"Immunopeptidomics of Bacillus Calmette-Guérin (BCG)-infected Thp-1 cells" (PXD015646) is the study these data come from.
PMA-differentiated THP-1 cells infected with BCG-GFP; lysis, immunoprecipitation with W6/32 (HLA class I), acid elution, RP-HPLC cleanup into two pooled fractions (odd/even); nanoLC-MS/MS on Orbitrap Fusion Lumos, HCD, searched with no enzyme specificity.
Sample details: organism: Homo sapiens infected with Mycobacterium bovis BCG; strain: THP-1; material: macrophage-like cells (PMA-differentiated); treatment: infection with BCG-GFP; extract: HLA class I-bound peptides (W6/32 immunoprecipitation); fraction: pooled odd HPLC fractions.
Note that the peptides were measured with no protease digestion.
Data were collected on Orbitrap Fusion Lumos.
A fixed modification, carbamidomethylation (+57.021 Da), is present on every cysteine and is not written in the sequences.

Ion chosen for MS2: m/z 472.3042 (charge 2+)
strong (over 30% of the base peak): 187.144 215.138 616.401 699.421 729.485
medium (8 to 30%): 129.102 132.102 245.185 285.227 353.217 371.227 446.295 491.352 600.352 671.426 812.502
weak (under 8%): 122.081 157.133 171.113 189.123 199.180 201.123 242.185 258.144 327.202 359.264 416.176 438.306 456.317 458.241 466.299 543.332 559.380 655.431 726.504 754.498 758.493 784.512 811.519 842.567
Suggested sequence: KLMAVGVLL (0.99)
Modifications: none; Mass error: +0.3 ppm; Matched intensity: 26%; Backbone bonds with an ion: 5 of 8
Ion assignments: y1 = 132.102 | b2 = 242.185 | y2 = 245.185 | int. AVGV = 327.202 | b5 = 543.332 | b6 = 600.352 | a7 = 671.426 | b7 = 699.421 | a8 = 784.512 | b8 = 812.502